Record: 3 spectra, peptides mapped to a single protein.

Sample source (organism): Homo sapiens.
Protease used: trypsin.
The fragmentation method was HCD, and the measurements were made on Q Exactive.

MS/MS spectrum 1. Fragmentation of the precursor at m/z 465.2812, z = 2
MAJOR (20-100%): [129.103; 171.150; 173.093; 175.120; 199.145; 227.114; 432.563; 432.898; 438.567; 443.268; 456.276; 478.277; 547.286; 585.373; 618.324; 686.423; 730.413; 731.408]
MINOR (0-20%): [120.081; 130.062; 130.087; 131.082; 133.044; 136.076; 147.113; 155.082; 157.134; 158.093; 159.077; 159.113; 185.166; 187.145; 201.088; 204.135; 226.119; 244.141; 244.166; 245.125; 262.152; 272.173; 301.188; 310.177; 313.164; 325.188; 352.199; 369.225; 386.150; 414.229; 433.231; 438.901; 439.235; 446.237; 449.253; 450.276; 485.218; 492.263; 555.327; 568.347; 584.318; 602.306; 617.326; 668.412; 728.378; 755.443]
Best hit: SRTPLISR (high)
Ions assigned:
m/z 175.120: y1 +R
m/z 262.152: y2 +S
m/z 585.373: y5 +PLI
m/z 686.423: y6 +T
m/z 244.141: b2 +SR
m/z 555.327: b5 +TPL
m/z 668.412: b6 +I
m/z 755.443: b7 +S
m/z 158.093: y1-NH3
m/z 245.125: y2-NH3
m/z 568.347: y5-NH3
m/z 227.114: b2-NH3
m/z 456.276: precursor-H2O²⁺

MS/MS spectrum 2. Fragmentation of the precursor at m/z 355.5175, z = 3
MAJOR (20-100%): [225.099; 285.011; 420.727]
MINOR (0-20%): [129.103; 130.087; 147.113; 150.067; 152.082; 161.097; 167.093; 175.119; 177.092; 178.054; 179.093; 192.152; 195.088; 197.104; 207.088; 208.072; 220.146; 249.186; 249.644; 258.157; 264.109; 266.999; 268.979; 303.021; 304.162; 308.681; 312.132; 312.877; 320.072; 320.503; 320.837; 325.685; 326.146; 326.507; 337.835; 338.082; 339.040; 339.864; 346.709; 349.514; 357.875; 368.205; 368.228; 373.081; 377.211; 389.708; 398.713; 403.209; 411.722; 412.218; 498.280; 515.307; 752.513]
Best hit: SHSHTPSRR (high)
Ions assigned:
m/z 175.119: y1 +R
m/z 515.307: y4 +PSR
m/z 258.157: y4²⁺
m/z 308.681: y5²⁺ +T
m/z 377.211: y6²⁺ +H
m/z 420.727: y7²⁺ +S
m/z 326.507: y8³⁺ +H
m/z 225.099: b2 +SH
m/z 312.132: b3 +S
m/z 498.280: y4-NH3
m/z 249.644: y4-NH3²⁺
m/z 368.205: y6-H2O²⁺
m/z 411.722: y7-H2O²⁺
m/z 412.218: y7-NH3²⁺
m/z 207.088: b2-H2O
m/z 197.104: a2
m/z 349.514: precursor-H2O³⁺
m/z 326.146: int(SHT)

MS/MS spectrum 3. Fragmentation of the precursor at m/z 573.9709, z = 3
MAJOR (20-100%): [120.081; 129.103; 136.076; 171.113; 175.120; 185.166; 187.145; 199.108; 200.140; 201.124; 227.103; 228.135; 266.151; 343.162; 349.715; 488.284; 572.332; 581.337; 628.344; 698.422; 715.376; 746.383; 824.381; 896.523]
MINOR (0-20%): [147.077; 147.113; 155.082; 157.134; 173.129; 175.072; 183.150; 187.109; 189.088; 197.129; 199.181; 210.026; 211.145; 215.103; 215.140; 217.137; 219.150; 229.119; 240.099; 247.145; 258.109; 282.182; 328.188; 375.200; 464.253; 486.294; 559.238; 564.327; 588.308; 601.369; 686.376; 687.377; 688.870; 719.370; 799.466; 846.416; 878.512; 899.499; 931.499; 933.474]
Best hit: SSTGPEPPAPTPLLAER (high)
Ions assigned:
m/z 175.120: y1 +R
m/z 375.200: y3 +AE
m/z 488.284: y4 +L
m/z 601.369: y5 +L
m/z 698.422: y6 +P
m/z 349.715: y6²⁺
m/z 799.466: y7 +T
m/z 896.523: y8 +P
m/z 581.337: y11²⁺ +PPA
m/z 175.072: b2 +SS
m/z 559.238: b6
m/z 824.381: b9 +PPA
m/z 878.512: y8-H2O
m/z 572.332: y11-H2O²⁺
m/z 258.109: b3-H2O
m/z 147.077: a2
m/z 266.151: int(PPA)
m/z 343.162: int(STGP)
m/z 464.253: int(PPAPT)

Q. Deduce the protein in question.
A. Serine/arginine repetitive matrix protein 2 (SRRM2, Q9UQ35).